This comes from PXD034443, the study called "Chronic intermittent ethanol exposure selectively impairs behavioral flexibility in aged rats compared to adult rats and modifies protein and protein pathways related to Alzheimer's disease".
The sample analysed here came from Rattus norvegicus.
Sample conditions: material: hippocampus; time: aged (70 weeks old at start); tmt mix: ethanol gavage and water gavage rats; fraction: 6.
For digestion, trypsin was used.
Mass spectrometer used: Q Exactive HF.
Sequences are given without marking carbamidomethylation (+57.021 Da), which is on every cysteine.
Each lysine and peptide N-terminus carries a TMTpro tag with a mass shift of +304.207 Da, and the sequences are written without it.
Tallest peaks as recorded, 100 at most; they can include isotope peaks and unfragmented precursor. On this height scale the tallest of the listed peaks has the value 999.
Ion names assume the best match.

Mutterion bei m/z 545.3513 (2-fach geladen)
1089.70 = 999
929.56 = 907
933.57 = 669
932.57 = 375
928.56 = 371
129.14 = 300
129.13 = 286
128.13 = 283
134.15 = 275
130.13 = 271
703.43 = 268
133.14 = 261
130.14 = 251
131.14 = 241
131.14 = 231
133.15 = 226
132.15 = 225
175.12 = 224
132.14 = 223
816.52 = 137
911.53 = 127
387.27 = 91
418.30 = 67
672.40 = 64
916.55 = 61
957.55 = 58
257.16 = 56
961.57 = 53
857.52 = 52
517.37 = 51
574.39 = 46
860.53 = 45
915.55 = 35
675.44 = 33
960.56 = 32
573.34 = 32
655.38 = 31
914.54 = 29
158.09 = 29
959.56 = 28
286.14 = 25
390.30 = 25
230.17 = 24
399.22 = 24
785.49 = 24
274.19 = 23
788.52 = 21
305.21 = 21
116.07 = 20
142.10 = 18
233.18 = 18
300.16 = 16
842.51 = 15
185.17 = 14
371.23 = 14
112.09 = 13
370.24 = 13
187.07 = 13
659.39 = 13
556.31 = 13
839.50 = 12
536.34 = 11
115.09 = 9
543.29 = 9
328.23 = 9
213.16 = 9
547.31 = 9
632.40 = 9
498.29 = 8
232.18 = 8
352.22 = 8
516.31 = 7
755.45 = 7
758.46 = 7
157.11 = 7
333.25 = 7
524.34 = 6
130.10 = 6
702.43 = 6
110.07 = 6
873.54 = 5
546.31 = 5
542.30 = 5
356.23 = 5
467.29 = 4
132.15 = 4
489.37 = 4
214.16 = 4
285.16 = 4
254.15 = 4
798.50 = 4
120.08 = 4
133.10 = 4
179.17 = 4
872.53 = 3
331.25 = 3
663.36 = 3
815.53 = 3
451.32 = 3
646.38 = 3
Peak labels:
175.12: y1 +R
274.19: y2 +V
387.27: y3 +I
516.31: y4 +E
573.34: y5 +G
672.40: y6 +V
418.30: b1 +L
517.37: b2 +V
574.39: b3 +G
703.43: b4 +E
816.52: b5 +I
157.11: y1-H2O
158.09: y1-NH3
257.16: y2-NH3
370.24: y3-NH3
556.31: y5-NH3
655.38: y6-NH3
798.50: b5-H2O
390.30: a1
489.37: a2
675.44: a4
788.52: a5
536.34: prec-H2O^2
1089.70: prec
286.14: VGE internal
300.16: GEI internal
399.22: VGEI internal
112.09: immonium R-NH3
305.21: whole tag
128.13: reporter ion
129.13: reporter ion
129.14: reporter ion
130.13: reporter ion
130.14: reporter ion
131.14: reporter ion
131.14: reporter ion
132.14: reporter ion
132.15: reporter ion
132.15: reporter ion
133.14: reporter ion
133.15: reporter ion
134.15: reporter ion
Sequences that fit: {"LVGEIVR": "possible", "IVGEIVR": "possible"}
Leucine and isoleucine cannot be told apart here.